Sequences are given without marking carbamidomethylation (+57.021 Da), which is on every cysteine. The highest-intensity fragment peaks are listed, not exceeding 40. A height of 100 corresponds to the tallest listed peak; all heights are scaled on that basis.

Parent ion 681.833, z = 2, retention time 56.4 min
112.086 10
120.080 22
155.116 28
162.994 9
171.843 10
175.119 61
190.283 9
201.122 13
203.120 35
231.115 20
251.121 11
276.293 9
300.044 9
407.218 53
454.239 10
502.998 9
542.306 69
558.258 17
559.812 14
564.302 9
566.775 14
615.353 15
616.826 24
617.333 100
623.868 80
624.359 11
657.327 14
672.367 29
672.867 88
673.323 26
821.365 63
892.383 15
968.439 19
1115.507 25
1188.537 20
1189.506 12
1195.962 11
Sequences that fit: {"VMFGDRDAPAQR": "confident, 99%"}
Modified residues: none | Elemental formula: C57H91N19O18S | Monoisotopic mass: 1361.6510 Da | Cleavages seen: 6 of 11 | Stretches of unproven order: V1-M2, F3-D5, P9-Q11
Identified fragments:
ion	m/z
y1	175.119
y5	542.306
y6	657.327
y7(2+)	407.218
y10(2+)	566.775
b2	231.115
b7	821.365
b8	892.383
b11	1188.537
y4-17	454.239
y9-17	968.439
y10-17	1115.507
y10-17(2+)	558.258
a2	203.120
precursor-17(2+)	673.323
immonium R-17	112.086
immonium F	120.080

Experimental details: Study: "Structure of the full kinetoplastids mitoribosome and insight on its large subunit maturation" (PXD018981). The study covers Leishmania tarentolae and Trypanosoma cruzi cruzi. Digestion was done with trypsin. Spectra from Q Exactive.